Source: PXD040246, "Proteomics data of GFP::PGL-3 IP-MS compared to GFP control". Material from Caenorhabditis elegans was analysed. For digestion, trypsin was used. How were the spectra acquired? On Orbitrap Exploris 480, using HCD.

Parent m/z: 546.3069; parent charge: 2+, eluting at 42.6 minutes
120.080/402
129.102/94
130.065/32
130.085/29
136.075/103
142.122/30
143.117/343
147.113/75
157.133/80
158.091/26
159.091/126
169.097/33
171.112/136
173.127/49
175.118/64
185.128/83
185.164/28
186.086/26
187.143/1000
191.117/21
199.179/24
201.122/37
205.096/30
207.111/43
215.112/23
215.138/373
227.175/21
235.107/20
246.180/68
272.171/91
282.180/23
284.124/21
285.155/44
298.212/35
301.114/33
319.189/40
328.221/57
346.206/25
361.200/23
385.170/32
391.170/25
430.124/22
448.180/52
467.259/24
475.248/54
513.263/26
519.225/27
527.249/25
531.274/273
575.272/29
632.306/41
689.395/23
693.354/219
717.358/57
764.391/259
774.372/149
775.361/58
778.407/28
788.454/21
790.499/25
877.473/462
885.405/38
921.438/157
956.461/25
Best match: TILAFANDVK
Posterior probability: 99%
Chemical formula: C50H82N12O15; Precursor mass error: -2.8 ppm; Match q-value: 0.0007; Species: Caenorhabditis elegans; Precursor neutral mass: 1090.599 Da
Labelled peaks: [(120.080, "immonium F"), (129.102, "y1-H2O"), (130.085, "y1-NH3"), (147.113, "y1"), (157.133, "internal-LA-CO"), (158.091, "internal-AN-CO"), (185.128, "internal-LA"), (186.086, "internal-AN"), (187.143, "a2"), (199.179, "internal-IL-CO"), (215.138, "b2"), (227.175, "internal-IL"), (246.180, "y2"), (298.212, "internal-ILA"), (301.114, "internal-AND"), (328.221, "b3"), (448.180, "internal-FAND"), (475.248, "y4"), (693.354, "y6"), (764.391, "y7"), (877.473, "y8")]